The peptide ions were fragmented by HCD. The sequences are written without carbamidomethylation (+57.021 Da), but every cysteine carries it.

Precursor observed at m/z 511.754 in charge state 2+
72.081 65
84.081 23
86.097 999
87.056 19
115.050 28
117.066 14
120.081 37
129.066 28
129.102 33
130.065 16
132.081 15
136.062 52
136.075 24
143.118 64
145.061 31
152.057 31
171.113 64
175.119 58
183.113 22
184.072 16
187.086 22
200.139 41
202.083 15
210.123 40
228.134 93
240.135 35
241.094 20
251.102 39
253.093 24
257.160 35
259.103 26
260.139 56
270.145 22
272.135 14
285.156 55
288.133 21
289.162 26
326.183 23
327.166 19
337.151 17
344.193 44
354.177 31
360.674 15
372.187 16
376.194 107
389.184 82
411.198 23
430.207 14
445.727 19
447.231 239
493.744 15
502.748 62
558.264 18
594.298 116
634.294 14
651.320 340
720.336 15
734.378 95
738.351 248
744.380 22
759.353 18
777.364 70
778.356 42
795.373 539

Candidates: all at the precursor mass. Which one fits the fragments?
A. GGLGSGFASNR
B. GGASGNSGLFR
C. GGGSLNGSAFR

A, GGLGSGFASNR. Counting the matched b and y ions gives 12 for A, 2 for B and 5 for C.

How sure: 0.99
Peaks accounted for: 86.097 [imm(L/I)]; 87.056 [a2]; 115.050 [b2]; 117.066 [int. GS-CO]; 120.081 [imm(F)]; 143.118 [int. GL-CO]; 145.061 [int. GS]; 171.113 [int. GL]; 175.119 [y1]; 184.072 [int. SN-H2O]; 200.139 [a3]; 202.083 [int. SN]; 210.123 [b3-H2O]; 228.134 [b3]; 257.160 [a4]; 272.135 [y2-NH3]; 285.156 [b4]; 289.162 [y2]; 344.193 [a5]; 354.177 [b5-H2O]; 360.674 [y7-H2O^2]; 372.187 [b5]; 376.194 [y3]; 389.184 [y8-H2O^2]; 411.198 [b6-H2O]; 430.207 [y4-NH3]; 445.727 [y9-H2O^2]; 447.231 [y4]; 502.748 [parent-H2O^2]; 558.264 [b7-H2O]; 594.298 [y5]; 634.294 [y6-NH3]; 651.320 [y6]; 720.336 [y7-H2O]; 738.351 [y7]; 777.364 [y8-H2O]; 795.373 [y8]